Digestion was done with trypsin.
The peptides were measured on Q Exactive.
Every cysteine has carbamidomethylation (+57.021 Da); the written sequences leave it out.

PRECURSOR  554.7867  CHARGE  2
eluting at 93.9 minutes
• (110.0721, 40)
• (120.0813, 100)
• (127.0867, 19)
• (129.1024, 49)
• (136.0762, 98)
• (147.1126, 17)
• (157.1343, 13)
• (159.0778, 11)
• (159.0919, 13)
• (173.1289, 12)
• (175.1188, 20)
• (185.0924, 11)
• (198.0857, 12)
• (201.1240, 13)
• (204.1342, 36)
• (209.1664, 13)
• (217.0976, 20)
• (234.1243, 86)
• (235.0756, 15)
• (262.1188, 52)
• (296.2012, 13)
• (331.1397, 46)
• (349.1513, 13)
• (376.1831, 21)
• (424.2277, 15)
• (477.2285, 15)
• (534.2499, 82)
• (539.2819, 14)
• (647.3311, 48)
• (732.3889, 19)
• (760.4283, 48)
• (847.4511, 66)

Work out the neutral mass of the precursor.
Subtract 1.00728 from the m/z and multiply the result by 2: 1107.559 Da.

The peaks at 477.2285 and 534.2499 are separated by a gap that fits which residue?
The gap comes to 57.0214. The residue that fits is glycine (G), residue mass 57.0215.

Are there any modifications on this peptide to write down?
No modifications to list.

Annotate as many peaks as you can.
120.08 F immonium | 129.10 y1-18 | 147.11 y1 | 159.08 internal-GT | 173.13 internal-SL-28 | 201.12 internal-SL | 204.13 y2 | 234.12 a2 | 262.12 b2 | 331.14 b3-18 | 349.15 b3 | 376.18 y4 | 424.23 y9^2 | 477.23 y5 | 534.25 y6 | 647.33 y7 | 760.43 y8 | 847.45 y9

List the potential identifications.
NFSLLGTGDGK [0.99]